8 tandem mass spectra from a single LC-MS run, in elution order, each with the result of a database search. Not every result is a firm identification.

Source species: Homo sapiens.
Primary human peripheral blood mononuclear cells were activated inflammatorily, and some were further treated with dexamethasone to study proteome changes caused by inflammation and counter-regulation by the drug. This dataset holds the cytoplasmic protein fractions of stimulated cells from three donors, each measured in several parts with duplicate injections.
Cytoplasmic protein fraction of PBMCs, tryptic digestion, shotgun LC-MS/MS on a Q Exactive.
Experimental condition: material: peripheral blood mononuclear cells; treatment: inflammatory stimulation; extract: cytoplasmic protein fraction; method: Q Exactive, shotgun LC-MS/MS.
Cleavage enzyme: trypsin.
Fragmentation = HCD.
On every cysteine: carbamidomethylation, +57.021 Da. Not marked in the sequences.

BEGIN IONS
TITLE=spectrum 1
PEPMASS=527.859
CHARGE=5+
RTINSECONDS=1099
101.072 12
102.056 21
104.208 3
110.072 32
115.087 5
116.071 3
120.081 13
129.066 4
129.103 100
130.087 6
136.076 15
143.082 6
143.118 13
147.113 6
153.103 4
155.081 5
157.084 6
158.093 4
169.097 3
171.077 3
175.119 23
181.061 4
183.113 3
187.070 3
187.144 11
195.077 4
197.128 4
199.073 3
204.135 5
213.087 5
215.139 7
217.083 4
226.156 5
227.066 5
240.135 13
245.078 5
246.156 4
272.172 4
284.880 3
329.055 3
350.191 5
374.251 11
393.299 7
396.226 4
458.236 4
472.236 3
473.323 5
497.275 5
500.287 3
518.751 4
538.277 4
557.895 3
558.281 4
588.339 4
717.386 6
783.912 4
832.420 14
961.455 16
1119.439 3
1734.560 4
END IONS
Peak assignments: 175.119 [y1 +R], 246.156 [y2 +A], 374.251 [y3 +K], 473.323 [y4 +V], 588.339 [y5 +D], 717.386 [y6 +E], 832.420 [y7 +D], 961.455 [y8 +E], 226.156 [b2 +KP], 497.275 [b5 +DGV], 158.093 [y1-NH3], 350.191 [y6-H2O²⁺], 472.236 [y8-H2O²⁺], 240.135 [b5-H2O²⁺], 102.056 [E immonium]
Ranked matches: {"KPDGVKESTESSNTTIEDEDVKAR": "90%"}
Calculated monoisotopic mass: 2634.2620 Da; Measured neutral mass: 2634.259 Da

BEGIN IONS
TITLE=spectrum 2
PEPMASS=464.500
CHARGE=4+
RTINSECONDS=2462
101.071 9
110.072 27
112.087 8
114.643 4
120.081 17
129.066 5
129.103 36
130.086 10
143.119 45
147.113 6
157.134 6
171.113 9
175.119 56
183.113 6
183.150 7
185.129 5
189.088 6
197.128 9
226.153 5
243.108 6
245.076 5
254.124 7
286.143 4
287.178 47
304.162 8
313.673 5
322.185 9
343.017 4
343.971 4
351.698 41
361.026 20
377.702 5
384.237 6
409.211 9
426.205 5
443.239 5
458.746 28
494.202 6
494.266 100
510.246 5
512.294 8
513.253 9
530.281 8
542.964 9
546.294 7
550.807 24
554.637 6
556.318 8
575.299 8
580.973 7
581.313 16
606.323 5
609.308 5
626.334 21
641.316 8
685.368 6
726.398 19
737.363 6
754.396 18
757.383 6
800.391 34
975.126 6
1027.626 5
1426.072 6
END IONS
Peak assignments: 175.119 [y1 +R], 304.162 [y2 +E], 287.178 [y4²⁺ +IR], 351.698 [y5²⁺ +E], 409.211 [y6²⁺ +D], 458.746 [y7²⁺ +V], 494.266 [y8²⁺ +A], 550.807 [y9²⁺ +I], 542.964 [y13³⁺], 580.973 [y14³⁺ +N], 384.237 [b3 +LNR], 512.294 [b4 +Q], 626.334 [b5 +N], 313.673 [b5²⁺], 754.396 [b6 +Q], 377.702 [b6²⁺], 443.239 [y3-NH3], 556.318 [y4-NH3], 685.368 [y5-NH3], 800.391 [y6-NH3], 606.323 [y10-NH3²⁺], 609.308 [b5-NH3], 737.363 [b6-NH3], 726.398 [a6], 143.119 [internal AV-CO], 157.134 [internal IA-CO], 171.113 [internal AV], 185.129 [internal IA], 243.108 [internal QN], 245.076 [internal DE], 286.143 [internal AVD], 513.253 [internal NRQN], 101.071 [Q immonium], 112.087 [R-NH3 immonium], 581.313 [y14³⁺ iso1]
Ranked matches: {"LNRQNQIAVDEIRER via the M+1 peak": "90%"}
Calculated monoisotopic mass: 1852.9868 Da; Measured neutral mass: 1853.971 Da (M+1 peak)

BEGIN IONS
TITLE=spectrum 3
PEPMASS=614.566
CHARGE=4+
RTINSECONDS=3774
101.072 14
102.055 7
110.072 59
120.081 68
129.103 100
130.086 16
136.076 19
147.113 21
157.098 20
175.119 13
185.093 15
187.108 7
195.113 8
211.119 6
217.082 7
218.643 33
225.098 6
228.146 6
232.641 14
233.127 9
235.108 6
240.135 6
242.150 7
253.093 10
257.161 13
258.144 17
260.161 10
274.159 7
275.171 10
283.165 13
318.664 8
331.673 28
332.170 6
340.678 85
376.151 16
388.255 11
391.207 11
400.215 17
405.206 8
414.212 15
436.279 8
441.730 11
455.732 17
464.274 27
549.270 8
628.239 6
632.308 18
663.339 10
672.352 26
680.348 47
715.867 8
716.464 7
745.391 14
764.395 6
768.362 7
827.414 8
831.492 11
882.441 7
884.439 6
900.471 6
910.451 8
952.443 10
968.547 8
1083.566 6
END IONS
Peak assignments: 147.113 [y1 +K], 275.171 [y2 +Q], 388.255 [y3 +L], 716.464 [y6 +SLK], 831.492 [y7 +D], 968.547 [y8 +H], 672.352 [y11²⁺ +PYD], 715.867 [y12²⁺ +S], 764.395 [y13²⁺ +P], 228.146 [b2 +AR], 464.274 [b4 +VH], 232.641 [b4²⁺], 283.165 [b5²⁺ +T], 680.348 [b6 +D], 340.678 [b6²⁺], 827.414 [b7 +F], 414.212 [b7²⁺], 129.103 [y1-H2O], 130.086 [y1-NH3], 257.161 [y2-H2O], 258.144 [y2-NH3], 663.339 [y11-H2O²⁺], 211.119 [b2-NH3], 274.159 [b5-H2O²⁺], 331.673 [b6-H2O²⁺], 405.206 [b7-H2O²⁺], 910.451 [b8-H2O], 455.732 [b8-H2O²⁺], 436.279 [a4], 157.098 [internal PS-CO], 185.093 [internal PS], 217.082 [internal TD], 225.098 [internal DH-CO], 242.150 [internal LQ], 253.093 [internal DH], 376.151 [internal PYD], 628.239 [internal PYDHD], 101.072 [Q immonium], 110.072 [H immonium], 120.081 [F immonium], 136.076 [Y immonium]
Ranked matches: {"ARVHTDFTPSPYDHDSLKLQK": "99%"}
Calculated monoisotopic mass: 2454.2292 Da; Measured neutral mass: 2454.235 Da

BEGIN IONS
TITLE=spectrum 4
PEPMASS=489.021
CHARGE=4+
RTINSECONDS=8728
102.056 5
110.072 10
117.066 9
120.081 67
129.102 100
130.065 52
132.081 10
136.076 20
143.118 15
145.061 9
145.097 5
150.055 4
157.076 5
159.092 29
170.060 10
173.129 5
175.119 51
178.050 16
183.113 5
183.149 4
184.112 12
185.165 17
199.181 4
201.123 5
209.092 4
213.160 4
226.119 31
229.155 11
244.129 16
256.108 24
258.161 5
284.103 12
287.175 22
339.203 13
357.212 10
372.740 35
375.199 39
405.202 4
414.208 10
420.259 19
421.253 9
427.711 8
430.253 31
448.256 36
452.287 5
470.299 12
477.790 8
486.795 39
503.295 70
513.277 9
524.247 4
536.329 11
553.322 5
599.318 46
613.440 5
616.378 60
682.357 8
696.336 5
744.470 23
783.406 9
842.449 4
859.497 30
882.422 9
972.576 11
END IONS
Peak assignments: 175.119 [y1 +R], 375.199 [y3 +AE], 503.295 [y4 +K], 616.378 [y5 +L], 744.470 [y6 +K], 372.740 [y6²⁺], 859.497 [y7 +D], 430.253 [y7²⁺], 287.175 [y7³⁺], 972.576 [y8 +L], 486.795 [y8²⁺], 536.329 [y9²⁺ +V], 696.336 [b6], 882.422 [b7 +W], 421.253 [y7-H2O²⁺], 477.790 [y8-H2O²⁺], 185.165 [internal VL-CO], 213.160 [internal VL], 244.129 [internal DK], 357.212 [internal LDK], 470.299 [internal LDKL], 102.056 [E immonium], 120.081 [F immonium], 136.076 [Y immonium], 159.092 [W immonium]
Ranked matches: {"[Acetyl]-GSFKYAWVLDKLKAER": "99%"}
Calculated monoisotopic mass: 1952.0520 Da; Measured neutral mass: 1952.055 Da

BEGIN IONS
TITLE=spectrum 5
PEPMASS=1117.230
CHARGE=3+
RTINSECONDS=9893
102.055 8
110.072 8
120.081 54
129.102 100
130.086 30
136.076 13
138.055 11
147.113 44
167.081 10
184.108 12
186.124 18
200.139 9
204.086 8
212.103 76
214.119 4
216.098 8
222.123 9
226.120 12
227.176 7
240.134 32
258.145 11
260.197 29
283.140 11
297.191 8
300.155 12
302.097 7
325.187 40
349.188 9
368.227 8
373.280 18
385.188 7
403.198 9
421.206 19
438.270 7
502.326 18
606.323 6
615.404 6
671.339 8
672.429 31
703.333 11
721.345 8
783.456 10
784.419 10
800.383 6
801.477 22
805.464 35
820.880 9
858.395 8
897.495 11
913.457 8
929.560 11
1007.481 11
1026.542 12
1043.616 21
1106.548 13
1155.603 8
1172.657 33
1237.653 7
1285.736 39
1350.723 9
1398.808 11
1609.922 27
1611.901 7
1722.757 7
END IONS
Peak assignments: 147.113 [y1 +K], 260.197 [y2 +L], 373.280 [y3 +L], 502.326 [y4 +E], 615.404 [y5 +L], 672.429 [y6 +G], 801.477 [y7 +E], 929.560 [y8 +K], 1043.616 [y9 +N], 1172.657 [y10 +E], 1285.736 [y11 +L], 1398.808 [y12 +I], 1609.922 [y14 +PN], 805.464 [y14²⁺], 258.145 [b2 +EK], 421.206 [b3 +Y], 606.323 [b5 +GK], 721.345 [b6 +D], 1007.481 [b9 +ATN], 1106.548 [b10 +V], 129.102 [y1-H2O], 130.086 [y1-NH3], 783.456 [y7-H2O], 1155.603 [y10-NH3], 240.134 [b2-H2O], 403.198 [b3-H2O], 703.333 [b6-H2O], 1722.757 [b17-NH3], 102.055 [a1], 184.108 [internal PN-CO], 186.124 [internal GK], 212.103 [internal PN], 214.119 [internal NV], 216.098 [internal TN], 227.176 [internal IL], 283.140 [internal APN], 300.155 [internal EGL], 302.097 [internal GDE], 325.187 [internal PNI], 349.188 [internal KYG], 438.270 [internal PNIL], 120.081 [F immonium], 136.076 [Y immonium]
Ranked matches: {"EKYGKDATNVGDEGGFAPNILENKEGLELLK via the M+1 peak": "75%", "EKYGKDATN[Deamidated]VGDEGGFAPNILENKEGLELLK": "15%"}
Measured neutral mass: 3348.668 Da (M+1 peak)

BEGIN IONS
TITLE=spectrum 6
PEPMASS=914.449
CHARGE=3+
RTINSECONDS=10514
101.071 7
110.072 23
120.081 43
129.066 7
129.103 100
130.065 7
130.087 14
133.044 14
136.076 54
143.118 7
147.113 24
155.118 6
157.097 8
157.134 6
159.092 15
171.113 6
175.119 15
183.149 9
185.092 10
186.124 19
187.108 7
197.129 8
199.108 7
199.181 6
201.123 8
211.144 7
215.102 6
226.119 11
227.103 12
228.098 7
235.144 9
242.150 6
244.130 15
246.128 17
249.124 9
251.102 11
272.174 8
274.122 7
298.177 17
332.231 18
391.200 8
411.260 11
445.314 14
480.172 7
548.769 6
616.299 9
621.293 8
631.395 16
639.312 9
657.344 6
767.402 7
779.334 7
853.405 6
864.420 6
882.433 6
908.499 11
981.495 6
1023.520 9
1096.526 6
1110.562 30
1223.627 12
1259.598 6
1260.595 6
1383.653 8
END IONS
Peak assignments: 147.113 [y1 +K], 332.231 [y3 +GK], 445.314 [y4 +L], 631.395 [y5 +W], 908.499 [y7 +NY], 1023.520 [y8 +D], 1110.562 [y9 +S], 1223.627 [y10 +I], 1383.653 [y11 +C], 244.130 [b2 +KD], 639.312 [b5 +TFF], 767.402 [b6 +K], 882.433 [b7 +D], 981.495 [b8 +V], 1096.526 [b9 +D], 548.769 [b9²⁺], 1259.598 [b10 +Y], 129.103 [y1-H2O], 130.087 [y1-NH3], 226.119 [b2-H2O], 227.103 [b2-NH3], 621.293 [b5-H2O], 864.420 [b7-H2O], 143.118 [internal LG-CO], 171.113 [internal LG], 186.124 [internal GK], 187.108 [internal DV-CO], 201.123 [internal IS], 215.102 [internal DV], 246.128 [internal CI-CO], 249.124 [internal TF], 274.122 [internal CI], 391.200 [internal FKD], 480.172 [internal SDNY], 120.081 [F immonium], 133.044 [C(cam) immonium], 136.076 [Y immonium], 159.092 [W immonium], 1260.595 [b10 iso1]
Ranked matches: {"KDTFFKDVDYVCISDNYWLGKK": "99%"}
Calculated monoisotopic mass: 2740.3207 Da; Measured neutral mass: 2740.325 Da

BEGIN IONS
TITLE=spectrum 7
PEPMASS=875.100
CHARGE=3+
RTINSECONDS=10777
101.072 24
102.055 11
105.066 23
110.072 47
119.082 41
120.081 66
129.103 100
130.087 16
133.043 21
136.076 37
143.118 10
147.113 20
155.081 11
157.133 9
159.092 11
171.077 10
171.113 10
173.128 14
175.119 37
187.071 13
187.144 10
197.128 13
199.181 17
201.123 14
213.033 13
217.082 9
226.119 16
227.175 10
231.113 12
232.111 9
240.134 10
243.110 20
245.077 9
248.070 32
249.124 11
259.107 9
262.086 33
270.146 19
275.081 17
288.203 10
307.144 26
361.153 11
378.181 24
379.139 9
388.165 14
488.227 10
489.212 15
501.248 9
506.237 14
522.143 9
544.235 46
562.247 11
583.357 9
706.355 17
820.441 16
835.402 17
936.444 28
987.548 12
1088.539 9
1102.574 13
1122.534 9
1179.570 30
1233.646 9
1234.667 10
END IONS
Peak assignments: 147.113 [y1 +K], 307.144 [y2 +C], 378.181 [y3 +A], 506.237 [y4 +Q], 706.355 [y6 +SL], 835.402 [y7 +E], 936.444 [y8 +T], 1122.534 [y10 +SV], 1179.570 [y11 +G], 248.070 [b2 +SC], 522.143 [b4 +NC], 129.103 [y1-H2O], 130.087 [y1-NH3], 361.153 [y3-NH3], 488.227 [y4-H2O], 489.212 [y4-NH3], 388.165 [internal NCL], 501.248 [internal NCLL], 101.072 [Q immonium], 102.055 [E immonium], 133.043 [C(cam) immonium]
Ranked matches: {"SCNCLLLKVN[Deamidated]QIGSVTESLQACK": "60%", "SCNCLLLKVNQ[Deamidated]IGSVTESLQACK": "35%"}
Same sequence; the site is what is uncertain.
Measured neutral mass: 2622.278 Da

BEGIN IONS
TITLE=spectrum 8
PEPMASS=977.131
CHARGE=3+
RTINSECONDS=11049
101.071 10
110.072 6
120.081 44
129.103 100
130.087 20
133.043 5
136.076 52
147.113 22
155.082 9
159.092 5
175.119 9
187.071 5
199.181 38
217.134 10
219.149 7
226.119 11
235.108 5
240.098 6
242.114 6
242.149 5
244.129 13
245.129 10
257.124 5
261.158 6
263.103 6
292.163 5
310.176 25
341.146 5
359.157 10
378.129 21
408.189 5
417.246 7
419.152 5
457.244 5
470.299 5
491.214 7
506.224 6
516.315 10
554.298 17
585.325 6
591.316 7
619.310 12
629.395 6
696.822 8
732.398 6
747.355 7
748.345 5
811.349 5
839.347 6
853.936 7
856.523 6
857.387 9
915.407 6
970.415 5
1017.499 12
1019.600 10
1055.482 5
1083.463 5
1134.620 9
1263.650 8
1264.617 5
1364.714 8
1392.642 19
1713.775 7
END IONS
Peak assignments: 147.113 [y1 +K], 310.176 [y2 +Y], 457.244 [y3 +F], 554.298 [y4 +P], 1017.499 [y7 +RFC], 1392.642 [y10 +PYD], 696.822 [y10²⁺], 747.355 [y11²⁺ +T], 1713.775 [y13 +GY], 857.387 [y13²⁺], 470.299 [b4], 585.325 [b5 +D], 732.398 [b6 +F], 129.103 [y1-H2O], 130.087 [y1-NH3], 970.415 [y15-NH3²⁺], 199.181 [a2], 217.134 [internal PF-CO], 235.108 [internal DF-CO], 242.149 [internal LQ], 244.129 [internal KD], 245.129 [internal PF], 257.124 [internal QQ], 261.158 [internal FL], 263.103 [internal DF], 359.157 [internal KDD], 378.129 [internal DDF], 491.214 [internal DDFL], 506.224 [internal KDDF], 839.347 [internal PYDRFC], 101.071 [Q immonium], 120.081 [F immonium], 133.043 [C(cam) immonium], 136.076 [Y immonium]
Ranked matches: {"LIKDDFLQQN[Deamidated]GYTPYDRFCPFYK": "85%", "LIKDDFLQ[Deamidated]QNGYTPYDRFCPFYK": "5%", "LIKDDFLQQ[Deamidated]NGYTPYDRFCPFYK": "5%"}
Same sequence; the site is what is uncertain.
Calculated monoisotopic mass: 2928.3793 Da; Measured neutral mass: 2928.371 Da